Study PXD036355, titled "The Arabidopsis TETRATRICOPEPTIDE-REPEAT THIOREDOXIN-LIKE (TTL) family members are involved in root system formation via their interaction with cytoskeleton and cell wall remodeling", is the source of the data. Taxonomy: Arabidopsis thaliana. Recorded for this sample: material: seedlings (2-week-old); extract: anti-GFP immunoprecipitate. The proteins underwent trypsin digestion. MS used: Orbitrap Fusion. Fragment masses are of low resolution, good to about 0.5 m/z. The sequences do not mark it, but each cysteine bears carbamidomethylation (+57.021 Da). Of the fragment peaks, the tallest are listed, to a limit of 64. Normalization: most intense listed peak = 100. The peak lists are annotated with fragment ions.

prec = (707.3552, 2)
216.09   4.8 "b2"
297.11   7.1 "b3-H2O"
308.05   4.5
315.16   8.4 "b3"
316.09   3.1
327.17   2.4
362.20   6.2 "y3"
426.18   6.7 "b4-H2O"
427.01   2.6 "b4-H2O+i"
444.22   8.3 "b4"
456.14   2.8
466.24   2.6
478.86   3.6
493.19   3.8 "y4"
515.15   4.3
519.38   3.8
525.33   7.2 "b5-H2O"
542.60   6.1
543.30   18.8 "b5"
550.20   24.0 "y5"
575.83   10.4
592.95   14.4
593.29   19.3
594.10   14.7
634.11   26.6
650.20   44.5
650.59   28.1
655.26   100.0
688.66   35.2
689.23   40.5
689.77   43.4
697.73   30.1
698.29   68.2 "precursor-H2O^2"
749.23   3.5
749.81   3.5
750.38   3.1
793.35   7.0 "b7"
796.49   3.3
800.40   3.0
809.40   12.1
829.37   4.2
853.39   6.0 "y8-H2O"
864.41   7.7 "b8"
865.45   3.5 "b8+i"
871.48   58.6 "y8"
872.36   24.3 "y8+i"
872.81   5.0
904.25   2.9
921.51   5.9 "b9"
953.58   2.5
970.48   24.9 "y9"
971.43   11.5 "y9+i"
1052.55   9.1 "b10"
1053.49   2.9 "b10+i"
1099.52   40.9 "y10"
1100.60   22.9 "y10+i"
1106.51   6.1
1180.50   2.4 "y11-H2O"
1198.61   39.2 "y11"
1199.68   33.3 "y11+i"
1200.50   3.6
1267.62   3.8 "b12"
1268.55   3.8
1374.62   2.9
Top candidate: SKVEVYSAGMSQK (0.99)
Modified residues: none | Monoisotopic mass: 1412.6970 Da | Precursor neutral mass: 1412.696 Da | Order not shown by the fragments: S1-K2, Y6-S7, S11-Q12